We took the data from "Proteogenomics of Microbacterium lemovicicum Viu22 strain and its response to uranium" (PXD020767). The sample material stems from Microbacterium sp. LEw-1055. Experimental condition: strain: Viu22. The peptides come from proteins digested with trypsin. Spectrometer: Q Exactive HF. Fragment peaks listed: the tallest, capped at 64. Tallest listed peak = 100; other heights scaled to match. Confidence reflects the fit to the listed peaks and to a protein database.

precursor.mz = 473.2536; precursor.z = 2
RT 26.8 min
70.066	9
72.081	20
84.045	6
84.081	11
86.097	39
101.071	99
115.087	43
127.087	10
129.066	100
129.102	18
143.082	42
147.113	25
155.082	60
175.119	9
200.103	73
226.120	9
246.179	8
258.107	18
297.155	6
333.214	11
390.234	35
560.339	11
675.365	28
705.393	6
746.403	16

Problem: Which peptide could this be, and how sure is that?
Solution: GAAADAVGSVK
Chance of being right: 0.99
Alternatives: none

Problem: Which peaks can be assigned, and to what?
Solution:
72.081,imm(V)
84.081,imm(K-17)
101.071,a(2)
115.087,internal AA-28
129.066,b(2)
129.102,y(1)-18
143.082,internal AA
147.113,y(1)
200.103,b(3)
246.179,y(2)
258.107,internal AAD
333.214,y(3)
390.234,y(4)
560.339,y(6)
675.365,y(7)
746.403,y(8)